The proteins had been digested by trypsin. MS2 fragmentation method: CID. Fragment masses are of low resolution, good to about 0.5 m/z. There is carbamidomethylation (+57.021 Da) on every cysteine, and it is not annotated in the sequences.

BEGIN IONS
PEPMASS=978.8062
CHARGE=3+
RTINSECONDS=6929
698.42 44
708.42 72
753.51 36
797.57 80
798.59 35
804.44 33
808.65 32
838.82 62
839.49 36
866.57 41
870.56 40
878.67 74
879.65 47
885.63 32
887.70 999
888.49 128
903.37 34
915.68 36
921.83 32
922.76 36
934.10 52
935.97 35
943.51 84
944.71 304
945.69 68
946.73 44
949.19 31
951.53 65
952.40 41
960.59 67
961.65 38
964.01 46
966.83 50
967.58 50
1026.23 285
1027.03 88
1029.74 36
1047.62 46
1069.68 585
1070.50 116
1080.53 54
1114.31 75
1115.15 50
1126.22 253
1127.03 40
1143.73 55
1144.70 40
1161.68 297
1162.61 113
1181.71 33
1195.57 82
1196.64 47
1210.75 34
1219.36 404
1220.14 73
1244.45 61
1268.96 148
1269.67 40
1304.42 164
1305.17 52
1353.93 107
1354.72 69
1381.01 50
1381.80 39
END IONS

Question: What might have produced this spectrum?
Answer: VEVAVDALSYNPPREVDENEFIDASR
How sure: near certain, 99%
Runners-up: nothing close

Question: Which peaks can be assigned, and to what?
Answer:
708.42,y_6
951.53,y_8
1080.53,y_9
1195.57,y_10
887.70,y_15^2
944.71,y_16^2
1026.23,y_17^2
1069.68,y_18^2
1126.22,y_19^2
1219.36,y_21^2
1268.96,y_22^2
1304.42,y_23^2
1353.93,y_24^2
797.57,b_8
1047.62,b_10
1161.68,b_11
870.56,b_16^2
866.57,b_9-H2O
798.59,b_8 iso1
952.40,y_8 iso1
1162.61,b_11 iso1
1196.64,y_10 iso1

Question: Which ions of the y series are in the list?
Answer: y6, y8, y9, y10, y15, y16, y17, y18, y19, y21, y22, y23 and y24.